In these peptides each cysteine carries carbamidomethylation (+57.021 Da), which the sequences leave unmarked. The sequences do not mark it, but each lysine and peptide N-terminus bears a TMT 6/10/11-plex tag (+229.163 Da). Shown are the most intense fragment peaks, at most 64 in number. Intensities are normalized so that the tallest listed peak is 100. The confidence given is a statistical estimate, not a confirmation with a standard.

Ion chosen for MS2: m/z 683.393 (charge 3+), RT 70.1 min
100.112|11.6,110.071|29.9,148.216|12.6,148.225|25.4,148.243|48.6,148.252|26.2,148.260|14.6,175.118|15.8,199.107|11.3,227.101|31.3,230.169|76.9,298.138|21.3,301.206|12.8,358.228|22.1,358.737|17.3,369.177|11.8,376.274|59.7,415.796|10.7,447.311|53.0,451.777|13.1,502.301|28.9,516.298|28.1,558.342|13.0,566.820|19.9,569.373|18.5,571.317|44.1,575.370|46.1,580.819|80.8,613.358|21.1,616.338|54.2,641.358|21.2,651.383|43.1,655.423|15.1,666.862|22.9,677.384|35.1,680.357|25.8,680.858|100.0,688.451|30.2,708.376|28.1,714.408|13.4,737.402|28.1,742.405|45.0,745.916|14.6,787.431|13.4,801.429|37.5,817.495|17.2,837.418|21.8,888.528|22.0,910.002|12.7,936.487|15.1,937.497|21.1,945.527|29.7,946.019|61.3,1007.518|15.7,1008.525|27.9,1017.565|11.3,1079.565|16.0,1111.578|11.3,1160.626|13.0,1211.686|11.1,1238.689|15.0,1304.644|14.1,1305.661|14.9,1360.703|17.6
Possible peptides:
* KEWEEAELQAK | secure
Modified residues: only the fixed ones | Formula: C84[13C]12H153N18[15N]3O27 | Calculated monoisotopic mass: 2047.1558 Da | Bonds covered: 9 of 10 | Source protein: Amyloid beta precursor like protein 2 (APLP2, A0ABI7Y515) | Location: 410-420 | Species: Felis catus | Precursor neutral mass: 2047.157 Da
Fragment annotation: whole tag = 230.169 | b2++ = 358.737 | y1 = 376.274 | y2 = 447.311 | b3++ = 451.777 | b4++ = 516.298 | y3-NH3 = 558.342 | y3 = 575.370 | b5++ = 580.819 | b6++ = 616.338 | precursor-H2O+++ = 677.384 | b7++ = 680.858 | y4 = 688.451 | b8++ = 737.402 | b9++ = 801.429 | y5 = 817.495 | y6 = 888.528 | y7 = 1017.565 | b5 = 1160.626 | b7 = 1360.703

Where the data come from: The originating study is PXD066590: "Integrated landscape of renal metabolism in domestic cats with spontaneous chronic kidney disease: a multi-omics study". Sample species: Felis catus. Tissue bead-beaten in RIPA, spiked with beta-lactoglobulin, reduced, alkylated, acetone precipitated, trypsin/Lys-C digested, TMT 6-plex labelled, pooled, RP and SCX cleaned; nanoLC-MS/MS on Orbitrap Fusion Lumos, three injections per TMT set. Conditions of this sample: material: kidney cortex. Proteolysis was carried out with trypsin. These spectra were measured on Orbitrap Fusion Lumos.